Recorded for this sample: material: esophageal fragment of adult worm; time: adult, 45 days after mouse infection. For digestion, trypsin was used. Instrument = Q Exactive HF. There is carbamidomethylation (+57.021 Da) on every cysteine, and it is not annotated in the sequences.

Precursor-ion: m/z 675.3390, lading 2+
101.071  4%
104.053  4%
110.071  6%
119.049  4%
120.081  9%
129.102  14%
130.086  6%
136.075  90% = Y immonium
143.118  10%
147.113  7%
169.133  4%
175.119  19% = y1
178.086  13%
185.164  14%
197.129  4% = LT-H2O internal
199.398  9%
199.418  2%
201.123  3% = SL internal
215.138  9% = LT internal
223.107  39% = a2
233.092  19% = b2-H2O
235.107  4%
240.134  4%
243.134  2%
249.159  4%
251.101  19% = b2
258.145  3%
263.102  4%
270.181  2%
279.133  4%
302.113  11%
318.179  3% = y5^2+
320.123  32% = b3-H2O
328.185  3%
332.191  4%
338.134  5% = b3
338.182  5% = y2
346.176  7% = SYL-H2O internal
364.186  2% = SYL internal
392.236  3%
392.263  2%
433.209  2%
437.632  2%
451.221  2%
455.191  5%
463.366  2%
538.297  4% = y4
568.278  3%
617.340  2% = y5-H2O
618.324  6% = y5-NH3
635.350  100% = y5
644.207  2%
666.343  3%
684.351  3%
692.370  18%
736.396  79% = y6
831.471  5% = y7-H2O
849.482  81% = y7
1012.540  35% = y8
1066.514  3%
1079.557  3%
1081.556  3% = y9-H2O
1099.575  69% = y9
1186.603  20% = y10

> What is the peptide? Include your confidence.
  YSSYLTPSLYR 99%

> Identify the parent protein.
Rab-18, putative (A0A3Q0KSJ8), residues 70 to 80.

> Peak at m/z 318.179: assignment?
The signal at m/z 318.179 is annotated y5^2+: the last 5 residues (PSLYR), charge 2+.

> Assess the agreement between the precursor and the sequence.
The m/z calculates to 675.3404, so the error is -2.1 ppm.

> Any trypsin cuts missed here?
No missed sites.